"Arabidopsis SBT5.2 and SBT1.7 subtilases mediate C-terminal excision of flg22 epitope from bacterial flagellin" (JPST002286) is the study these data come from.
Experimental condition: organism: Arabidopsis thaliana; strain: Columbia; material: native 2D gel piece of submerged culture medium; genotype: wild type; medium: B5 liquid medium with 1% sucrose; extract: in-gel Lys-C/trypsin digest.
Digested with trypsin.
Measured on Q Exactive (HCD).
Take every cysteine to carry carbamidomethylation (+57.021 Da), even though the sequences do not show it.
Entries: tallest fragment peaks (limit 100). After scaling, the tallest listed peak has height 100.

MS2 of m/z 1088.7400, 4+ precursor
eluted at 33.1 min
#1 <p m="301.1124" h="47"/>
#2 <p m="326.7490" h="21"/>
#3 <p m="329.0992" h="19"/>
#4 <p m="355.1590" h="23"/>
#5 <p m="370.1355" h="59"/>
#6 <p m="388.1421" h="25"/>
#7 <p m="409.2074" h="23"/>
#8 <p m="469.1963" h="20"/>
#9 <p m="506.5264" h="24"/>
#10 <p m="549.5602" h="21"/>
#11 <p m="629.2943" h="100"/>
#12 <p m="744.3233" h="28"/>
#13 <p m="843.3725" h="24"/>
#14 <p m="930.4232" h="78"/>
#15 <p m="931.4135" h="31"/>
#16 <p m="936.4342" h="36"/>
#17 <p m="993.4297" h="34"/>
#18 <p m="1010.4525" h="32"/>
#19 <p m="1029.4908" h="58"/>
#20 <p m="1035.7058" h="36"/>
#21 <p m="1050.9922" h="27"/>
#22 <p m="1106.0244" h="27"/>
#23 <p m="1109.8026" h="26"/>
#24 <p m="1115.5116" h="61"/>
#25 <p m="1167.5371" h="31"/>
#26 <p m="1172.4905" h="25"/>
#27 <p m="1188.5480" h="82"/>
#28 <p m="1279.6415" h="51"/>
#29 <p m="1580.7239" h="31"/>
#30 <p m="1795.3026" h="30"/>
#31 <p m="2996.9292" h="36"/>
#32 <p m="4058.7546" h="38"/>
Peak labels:
* 301.11 = b3
* 370.14 = b4-H2O
* 388.14 = b4
* 409.21 = y3
* 469.20 = b5-H2O
* 629.29 = y5
* 744.32 = y6
* 843.37 = y7
* 930.42 = y8
* 993.43 = y17(2+)
* 1010.45 = b10
* 1029.49 = y9
* 1279.64 = y11
Interpretation: DGQSVEGSIHGVSGSGFTQM(+15.99)FEIDYQNGEHIVSVDGYFDK
Confidence: strong, 90%
Formula: C189H275N49O68S
Calculated monoisotopic mass: 4350.9288 Da
Precursor mass error: +0.5 ppm
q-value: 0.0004
Observed mass: 4350.931 Da
Order taken from the database: D1-Q3, V5-H10, G11-I23, D24-E29, H30-I31, G36-Y37, F38-K40